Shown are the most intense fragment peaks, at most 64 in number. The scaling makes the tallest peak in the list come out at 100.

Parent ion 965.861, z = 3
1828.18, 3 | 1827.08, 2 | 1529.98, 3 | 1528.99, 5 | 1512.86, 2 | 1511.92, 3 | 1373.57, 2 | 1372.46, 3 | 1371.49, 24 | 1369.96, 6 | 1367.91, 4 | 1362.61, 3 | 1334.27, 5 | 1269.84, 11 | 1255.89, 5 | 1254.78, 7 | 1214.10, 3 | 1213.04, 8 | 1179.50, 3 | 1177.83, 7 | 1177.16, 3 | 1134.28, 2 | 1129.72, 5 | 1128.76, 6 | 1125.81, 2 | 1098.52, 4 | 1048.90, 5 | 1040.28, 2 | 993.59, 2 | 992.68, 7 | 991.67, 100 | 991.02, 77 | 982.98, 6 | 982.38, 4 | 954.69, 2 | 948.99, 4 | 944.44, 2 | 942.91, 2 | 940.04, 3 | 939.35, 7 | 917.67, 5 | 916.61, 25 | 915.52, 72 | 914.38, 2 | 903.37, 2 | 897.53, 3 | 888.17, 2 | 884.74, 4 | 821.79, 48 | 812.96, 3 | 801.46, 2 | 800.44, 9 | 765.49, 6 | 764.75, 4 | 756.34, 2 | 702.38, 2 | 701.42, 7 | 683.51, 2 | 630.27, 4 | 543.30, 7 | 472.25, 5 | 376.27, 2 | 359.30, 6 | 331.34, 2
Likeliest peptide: (tmt)-ELASAVDPIEIPFRPGNSSFYK(tmt) (prob. 99%)
Mods: a TMT 6/10/11-plex tag on the N-terminus and a TMT 6/10/11-plex tag on K22 | Chemical formula: C128[13C]8H209N29[15N]2O38 | Monoisotopic mass: 2894.5584 Da | Explained intensity: 55% | Backbone bonds with an ion: 11 of 21 | Protein: RING-type domain-containing protein (PAPYR_2627, A0ABQ8UUW8) | Protein positions: 1270-1291 | Protein's organism: Paratrimastix pyriformis | Neutral mass: 2894.561 Da
Annotation: y15²⁺ (991.02), b7 (915.52), y12²⁺ (821.79), b7 M+1 (916.61), b6 (800.44), b10 (1254.78), b3 (543.30), b5 (701.42), y8 (1128.76), b2 (472.25), y16²⁺ (1048.90), b10 M+1 (1255.89), y8 M+1 (1129.72), y11 (1528.99), b4 (630.27), b14²⁺ (884.74), b11 (1367.91), y11 M+1 (1529.98), b7-H2O (897.53), y19²⁺ (1177.16), b5 M+1 (702.38), b5-H2O (683.51), b6 M+1 (801.46), y1 (376.27), b9 (1125.81), a1 (331.34)

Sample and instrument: This one is from Paratrimastix pyriformis. Sample details: material: cells; tmt channels: differential centrifugation subcellular fractions (LOPIT). Cleavage enzyme: trypsin. The instrument in this experiment was Orbitrap Fusion; ions were fragmented by CID. MS2 resolution: low (0.5 m/z tolerance).